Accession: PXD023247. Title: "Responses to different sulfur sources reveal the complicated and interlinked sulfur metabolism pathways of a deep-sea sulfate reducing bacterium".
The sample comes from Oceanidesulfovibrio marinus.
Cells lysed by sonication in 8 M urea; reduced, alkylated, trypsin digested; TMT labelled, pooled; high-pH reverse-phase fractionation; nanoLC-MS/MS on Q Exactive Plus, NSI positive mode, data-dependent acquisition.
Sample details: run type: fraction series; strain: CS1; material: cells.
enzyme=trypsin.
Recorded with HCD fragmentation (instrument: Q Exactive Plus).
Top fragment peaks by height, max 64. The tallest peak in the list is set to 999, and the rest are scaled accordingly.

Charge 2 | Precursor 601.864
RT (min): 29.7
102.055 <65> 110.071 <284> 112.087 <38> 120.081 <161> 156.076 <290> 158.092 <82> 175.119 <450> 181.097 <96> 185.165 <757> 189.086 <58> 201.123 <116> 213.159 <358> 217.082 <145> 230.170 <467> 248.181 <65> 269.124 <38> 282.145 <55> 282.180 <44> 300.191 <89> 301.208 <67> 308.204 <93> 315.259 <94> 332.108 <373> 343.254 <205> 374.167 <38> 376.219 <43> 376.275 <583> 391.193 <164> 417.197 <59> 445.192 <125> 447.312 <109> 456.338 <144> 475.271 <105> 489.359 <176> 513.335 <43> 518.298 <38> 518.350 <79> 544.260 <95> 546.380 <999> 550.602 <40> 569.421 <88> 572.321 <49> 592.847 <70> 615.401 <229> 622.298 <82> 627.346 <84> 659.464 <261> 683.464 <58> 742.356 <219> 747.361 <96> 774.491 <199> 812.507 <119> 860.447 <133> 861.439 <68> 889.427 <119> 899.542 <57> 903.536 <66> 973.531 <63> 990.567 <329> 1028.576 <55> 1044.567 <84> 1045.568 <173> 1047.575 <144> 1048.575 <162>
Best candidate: VISEDIGLK(tmt)
Posterior probability: 0.99
Matched intensity: 49% | Cleavages seen: 7 of 8 | Source protein: Chaperonin GroEL (groL, A0A6P1ZMB9) | Location: 299-307
Explained peaks:
102.055 <65>[immonium E] 110.071 <284>[unassigned] 112.087 <38>[unassigned] 120.081 <161>[unassigned] 156.076 <290>[unassigned] 158.092 <82>[unassigned] 175.119 <450>[unassigned] 181.097 <96>[unassigned] 185.165 <757>[a2] 189.086 <58>[unassigned] 201.123 <116>[unassigned] 213.159 <358>[b2] 217.082 <145>[unassigned] 230.170 <467>[whole tag] 248.181 <65>[unassigned] 269.124 <38>[unassigned] 282.145 <55>[unassigned] 282.180 <44>[b3-H2O] 300.191 <89>[b3] 301.208 <67>[unassigned] 308.204 <93>[unassigned] 315.259 <94>[unassigned] 332.108 <373>[internal SED] 343.254 <205>[unassigned] 374.167 <38>[unassigned] 376.219 <43>[unassigned] 376.275 <583>[y1] 391.193 <164>[unassigned] 417.197 <59>[unassigned] 445.192 <125>[internal ISED] 447.312 <109>[unassigned] 456.338 <144>[unassigned] 475.271 <105>[unassigned] 489.359 <176>[y2] 513.335 <43>[unassigned] 518.298 <38>[unassigned] 518.350 <79>[unassigned] 544.260 <95>[b5] 546.380 <999>[y3] 550.602 <40>[unassigned] 569.421 <88>[unassigned] 572.321 <49>[unassigned] 592.847 <70>[unassigned] 615.401 <229>[unassigned] 622.298 <82>[unassigned] 627.346 <84>[unassigned] 659.464 <261>[y4] 683.464 <58>[unassigned] 742.356 <219>[unassigned] 747.361 <96>[unassigned] 774.491 <199>[y5] 812.507 <119>[unassigned] 860.447 <133>[unassigned] 861.439 <68>[unassigned] 889.427 <119>[unassigned] 899.542 <57>[unassigned] 903.536 <66>[y6] 973.531 <63>[y7-NH3] 990.567 <329>[y7] 1028.576 <55>[unassigned] 1044.567 <84>[unassigned] 1045.568 <173>[unassigned] 1047.575 <144>[unassigned] 1048.575 <162>[unassigned]